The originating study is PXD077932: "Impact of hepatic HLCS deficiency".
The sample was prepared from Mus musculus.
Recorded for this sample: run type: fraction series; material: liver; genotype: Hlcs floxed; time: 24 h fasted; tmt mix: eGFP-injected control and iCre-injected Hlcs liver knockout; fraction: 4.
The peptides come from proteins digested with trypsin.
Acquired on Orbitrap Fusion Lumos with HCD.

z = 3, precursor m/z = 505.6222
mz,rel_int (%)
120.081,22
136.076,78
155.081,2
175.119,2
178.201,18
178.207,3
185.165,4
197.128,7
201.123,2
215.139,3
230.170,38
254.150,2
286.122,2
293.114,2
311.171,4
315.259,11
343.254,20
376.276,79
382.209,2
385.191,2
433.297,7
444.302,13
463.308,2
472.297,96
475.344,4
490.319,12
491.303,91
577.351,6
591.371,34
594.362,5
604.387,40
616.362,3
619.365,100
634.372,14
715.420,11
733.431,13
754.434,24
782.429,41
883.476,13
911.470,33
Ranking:
#1 [TMT6plex]-IEFYELDK[TMT6plex] (confidence 99%)
Precursor error: +0.9 ppm
Share of listed intensity explained: 88%
Bond coverage: 7 of 7
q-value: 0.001
Observed mass: 1513.845 Da
Residues the ladder does not order: none
Fragment annotation: 376.276: y1 +K[TMT6plex], 491.303: y2 +D, 604.387: y3 +L, 733.431: y4 +E, 343.254: b1 +[TMT6plex]-I, 472.297: b2 +E, 619.365: b3 +F, 782.429: b4 +Y, 911.470: b5 +E, 715.420: y4-H2O, 315.259: a1, 444.302: a2, 591.371: a3, 754.434: a4, 883.476: a5, 293.114: YE internal, 120.081: imm F, 136.076: imm Y, 230.170: tag ion